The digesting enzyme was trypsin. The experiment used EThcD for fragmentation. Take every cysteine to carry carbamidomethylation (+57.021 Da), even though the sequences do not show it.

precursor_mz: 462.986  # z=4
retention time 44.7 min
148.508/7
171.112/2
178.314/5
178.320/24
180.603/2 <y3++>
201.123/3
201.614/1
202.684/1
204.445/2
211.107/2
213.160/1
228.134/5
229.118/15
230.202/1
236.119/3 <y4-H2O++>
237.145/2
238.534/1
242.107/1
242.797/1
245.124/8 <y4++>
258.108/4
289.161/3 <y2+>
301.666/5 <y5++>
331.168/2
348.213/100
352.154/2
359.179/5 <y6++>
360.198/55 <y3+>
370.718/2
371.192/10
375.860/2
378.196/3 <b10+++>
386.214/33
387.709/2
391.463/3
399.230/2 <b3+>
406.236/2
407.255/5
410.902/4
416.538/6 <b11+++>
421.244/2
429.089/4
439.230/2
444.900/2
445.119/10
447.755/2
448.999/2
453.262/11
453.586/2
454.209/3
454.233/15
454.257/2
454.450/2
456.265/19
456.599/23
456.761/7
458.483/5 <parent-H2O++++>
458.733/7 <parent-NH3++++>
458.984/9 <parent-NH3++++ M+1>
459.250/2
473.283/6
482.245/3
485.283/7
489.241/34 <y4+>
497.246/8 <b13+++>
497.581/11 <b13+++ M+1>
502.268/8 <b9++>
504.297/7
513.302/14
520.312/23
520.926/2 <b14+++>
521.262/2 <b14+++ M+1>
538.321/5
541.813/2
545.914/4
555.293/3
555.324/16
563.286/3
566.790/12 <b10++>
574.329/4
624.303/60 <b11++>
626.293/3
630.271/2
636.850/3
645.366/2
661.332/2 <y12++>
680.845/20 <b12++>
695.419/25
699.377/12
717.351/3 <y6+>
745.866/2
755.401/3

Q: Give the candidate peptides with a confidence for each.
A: LREEHAGPLEDLEANR (85%)

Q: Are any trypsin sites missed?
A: Missed after R2; count 1.